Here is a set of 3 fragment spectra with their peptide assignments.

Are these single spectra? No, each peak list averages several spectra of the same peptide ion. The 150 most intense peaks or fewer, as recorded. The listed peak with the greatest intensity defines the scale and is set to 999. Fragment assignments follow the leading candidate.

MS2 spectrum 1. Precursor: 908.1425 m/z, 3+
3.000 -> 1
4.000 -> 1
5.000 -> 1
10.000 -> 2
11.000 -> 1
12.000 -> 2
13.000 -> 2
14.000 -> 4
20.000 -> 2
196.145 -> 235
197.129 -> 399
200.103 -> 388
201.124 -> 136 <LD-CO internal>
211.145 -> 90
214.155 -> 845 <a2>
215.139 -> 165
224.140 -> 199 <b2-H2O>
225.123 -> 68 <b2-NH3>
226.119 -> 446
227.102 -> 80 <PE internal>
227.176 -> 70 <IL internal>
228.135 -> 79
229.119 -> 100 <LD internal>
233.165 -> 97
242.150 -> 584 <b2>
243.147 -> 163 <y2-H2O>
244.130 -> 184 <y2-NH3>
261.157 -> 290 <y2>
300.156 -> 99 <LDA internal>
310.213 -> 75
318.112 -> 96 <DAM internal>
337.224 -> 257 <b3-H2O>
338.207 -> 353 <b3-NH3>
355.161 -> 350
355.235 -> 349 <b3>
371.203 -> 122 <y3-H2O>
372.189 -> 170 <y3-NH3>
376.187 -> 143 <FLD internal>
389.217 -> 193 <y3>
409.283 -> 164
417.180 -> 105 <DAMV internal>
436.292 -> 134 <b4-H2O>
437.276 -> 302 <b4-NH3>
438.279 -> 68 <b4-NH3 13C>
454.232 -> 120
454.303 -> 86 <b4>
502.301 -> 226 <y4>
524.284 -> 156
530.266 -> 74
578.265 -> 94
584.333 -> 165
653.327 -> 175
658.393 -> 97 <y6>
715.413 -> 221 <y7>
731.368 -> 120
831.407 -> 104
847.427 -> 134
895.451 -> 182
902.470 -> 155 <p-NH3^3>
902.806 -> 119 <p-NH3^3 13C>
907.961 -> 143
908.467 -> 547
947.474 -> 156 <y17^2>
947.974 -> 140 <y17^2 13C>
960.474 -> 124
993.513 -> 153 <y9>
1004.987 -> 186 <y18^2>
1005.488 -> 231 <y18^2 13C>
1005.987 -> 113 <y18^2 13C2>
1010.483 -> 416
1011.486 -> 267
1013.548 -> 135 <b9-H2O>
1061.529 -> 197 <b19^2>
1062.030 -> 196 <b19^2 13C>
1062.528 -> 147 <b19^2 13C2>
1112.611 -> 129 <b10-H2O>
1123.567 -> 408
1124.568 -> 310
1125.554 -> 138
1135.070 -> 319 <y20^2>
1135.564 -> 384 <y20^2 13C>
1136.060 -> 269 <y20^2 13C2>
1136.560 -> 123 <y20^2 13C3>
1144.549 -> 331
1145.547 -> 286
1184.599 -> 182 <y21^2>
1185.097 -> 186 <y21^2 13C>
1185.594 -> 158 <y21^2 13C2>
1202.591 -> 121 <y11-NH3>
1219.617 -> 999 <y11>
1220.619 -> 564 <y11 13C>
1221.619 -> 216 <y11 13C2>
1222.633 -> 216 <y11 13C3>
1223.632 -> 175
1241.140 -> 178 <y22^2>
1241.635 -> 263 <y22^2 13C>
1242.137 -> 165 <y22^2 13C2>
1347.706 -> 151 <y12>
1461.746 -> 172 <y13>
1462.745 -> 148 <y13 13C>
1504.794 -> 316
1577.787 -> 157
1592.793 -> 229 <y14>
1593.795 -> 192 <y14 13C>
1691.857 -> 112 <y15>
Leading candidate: QILVFLDAMVMNKPEFMGGVIQNK (99%)

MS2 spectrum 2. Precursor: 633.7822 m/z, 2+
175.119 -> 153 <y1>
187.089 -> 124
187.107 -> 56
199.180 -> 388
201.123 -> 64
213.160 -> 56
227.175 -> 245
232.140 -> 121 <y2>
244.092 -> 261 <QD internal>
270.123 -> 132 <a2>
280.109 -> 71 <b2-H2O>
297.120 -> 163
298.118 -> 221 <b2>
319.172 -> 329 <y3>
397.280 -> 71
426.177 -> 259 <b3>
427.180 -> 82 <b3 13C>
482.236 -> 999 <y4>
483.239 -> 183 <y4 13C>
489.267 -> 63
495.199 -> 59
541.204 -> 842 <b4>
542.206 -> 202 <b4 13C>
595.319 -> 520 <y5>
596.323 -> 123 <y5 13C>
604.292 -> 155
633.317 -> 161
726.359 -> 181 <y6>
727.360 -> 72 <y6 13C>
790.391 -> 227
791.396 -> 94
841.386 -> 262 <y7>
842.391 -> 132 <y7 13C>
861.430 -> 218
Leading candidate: Q(-17.03)WQDMIYSGR (99%)

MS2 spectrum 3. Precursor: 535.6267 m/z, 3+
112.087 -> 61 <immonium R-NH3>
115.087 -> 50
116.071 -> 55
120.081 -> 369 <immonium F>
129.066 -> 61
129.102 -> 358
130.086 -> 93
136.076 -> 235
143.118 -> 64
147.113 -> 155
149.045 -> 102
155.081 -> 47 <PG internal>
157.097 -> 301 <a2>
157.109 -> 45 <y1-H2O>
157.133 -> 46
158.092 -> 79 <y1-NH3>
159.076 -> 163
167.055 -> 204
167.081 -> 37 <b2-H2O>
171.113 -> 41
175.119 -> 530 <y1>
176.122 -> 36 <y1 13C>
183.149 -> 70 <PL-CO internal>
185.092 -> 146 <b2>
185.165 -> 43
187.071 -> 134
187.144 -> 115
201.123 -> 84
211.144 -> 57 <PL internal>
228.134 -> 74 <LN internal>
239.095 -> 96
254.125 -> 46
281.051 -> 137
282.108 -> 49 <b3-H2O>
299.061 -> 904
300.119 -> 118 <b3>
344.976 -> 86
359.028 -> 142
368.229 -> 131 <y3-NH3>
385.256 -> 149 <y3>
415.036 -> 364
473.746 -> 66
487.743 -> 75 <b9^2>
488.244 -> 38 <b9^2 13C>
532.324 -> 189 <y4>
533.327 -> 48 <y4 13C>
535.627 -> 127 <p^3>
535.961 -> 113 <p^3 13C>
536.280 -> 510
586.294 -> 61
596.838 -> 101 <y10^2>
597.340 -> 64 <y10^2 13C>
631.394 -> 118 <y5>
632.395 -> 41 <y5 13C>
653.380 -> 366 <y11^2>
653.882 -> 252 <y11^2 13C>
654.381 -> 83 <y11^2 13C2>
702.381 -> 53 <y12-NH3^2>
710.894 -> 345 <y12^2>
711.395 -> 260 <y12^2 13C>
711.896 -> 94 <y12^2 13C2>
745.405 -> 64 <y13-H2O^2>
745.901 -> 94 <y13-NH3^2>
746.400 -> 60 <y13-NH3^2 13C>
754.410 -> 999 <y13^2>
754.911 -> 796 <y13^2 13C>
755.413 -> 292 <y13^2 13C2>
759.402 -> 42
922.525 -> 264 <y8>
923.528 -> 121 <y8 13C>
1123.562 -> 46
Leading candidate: PSDLNRPGHVFPLR (99%)

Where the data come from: The sample was obtained from Escherichia coli. Fragmentation type: HCD.